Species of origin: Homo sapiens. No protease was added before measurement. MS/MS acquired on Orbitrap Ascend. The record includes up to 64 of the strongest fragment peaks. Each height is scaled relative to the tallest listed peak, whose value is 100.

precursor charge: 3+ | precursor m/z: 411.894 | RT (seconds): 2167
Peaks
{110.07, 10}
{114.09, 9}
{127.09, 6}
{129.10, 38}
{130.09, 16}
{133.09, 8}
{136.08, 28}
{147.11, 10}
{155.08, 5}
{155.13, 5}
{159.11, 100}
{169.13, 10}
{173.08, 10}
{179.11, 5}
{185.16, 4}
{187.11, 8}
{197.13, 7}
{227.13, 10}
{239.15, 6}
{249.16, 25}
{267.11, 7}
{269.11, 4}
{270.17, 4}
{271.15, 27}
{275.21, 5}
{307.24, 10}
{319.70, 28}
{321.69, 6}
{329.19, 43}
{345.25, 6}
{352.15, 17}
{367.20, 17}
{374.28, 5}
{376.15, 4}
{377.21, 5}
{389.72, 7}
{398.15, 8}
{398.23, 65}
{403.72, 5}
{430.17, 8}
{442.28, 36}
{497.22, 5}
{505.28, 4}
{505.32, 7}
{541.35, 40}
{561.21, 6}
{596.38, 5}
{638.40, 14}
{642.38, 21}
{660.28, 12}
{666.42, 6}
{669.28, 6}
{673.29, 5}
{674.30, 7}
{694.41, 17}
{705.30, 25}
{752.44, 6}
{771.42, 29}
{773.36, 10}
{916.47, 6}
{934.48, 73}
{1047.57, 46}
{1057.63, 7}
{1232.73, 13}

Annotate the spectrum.
147.11	y1
275.21	y2
374.28	y3
505.32	y4
642.38	y5
321.69	y5^2
771.42	y6
934.48	y7
1047.57	y8
187.11	b2
129.10	y1-18
130.09	y1-17
377.21	y6-18^2
916.47	y7-18
159.11	a2
398.15	int EHM
430.17	int YEH
497.22	int EHMV
561.21	int YEHM
110.07	Imm-H
136.08	Imm-Y

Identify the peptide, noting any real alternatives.
SVIYEHMVKK, probability 99%

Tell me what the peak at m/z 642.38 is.
Identity of m/z 642.38: y5 - the last 5 residues (HMVKK), charge 1+.